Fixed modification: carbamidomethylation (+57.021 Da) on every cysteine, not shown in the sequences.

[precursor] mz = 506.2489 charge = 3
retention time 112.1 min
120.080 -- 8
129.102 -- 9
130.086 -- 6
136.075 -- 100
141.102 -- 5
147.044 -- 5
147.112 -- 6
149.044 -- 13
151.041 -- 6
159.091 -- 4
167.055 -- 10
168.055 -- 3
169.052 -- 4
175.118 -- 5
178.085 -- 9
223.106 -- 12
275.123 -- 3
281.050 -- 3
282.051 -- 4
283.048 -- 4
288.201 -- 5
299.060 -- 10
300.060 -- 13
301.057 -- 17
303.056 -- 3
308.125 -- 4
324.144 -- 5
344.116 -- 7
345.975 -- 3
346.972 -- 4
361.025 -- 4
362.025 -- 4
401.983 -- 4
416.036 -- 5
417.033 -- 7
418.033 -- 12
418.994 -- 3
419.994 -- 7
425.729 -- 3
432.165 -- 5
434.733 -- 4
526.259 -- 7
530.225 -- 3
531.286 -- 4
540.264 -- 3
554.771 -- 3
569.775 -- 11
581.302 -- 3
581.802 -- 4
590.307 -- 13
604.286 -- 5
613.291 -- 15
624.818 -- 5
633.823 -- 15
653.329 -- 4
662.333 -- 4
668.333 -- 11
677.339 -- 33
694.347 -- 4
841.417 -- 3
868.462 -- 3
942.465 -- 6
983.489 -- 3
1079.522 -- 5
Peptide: not identified
Observed mass: 1515.725 Da

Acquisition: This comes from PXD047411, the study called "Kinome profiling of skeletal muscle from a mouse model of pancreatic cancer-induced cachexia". Species of origin: Mus musculus. Conditions of this sample: strain: C57BL/6J; material: quadriceps muscle; extract: multiplexed kinase inhibitor bead enrichment. The peptides come from proteins digested with trypsin. MS2 spectra: HCD, acquired on Q Exactive HF.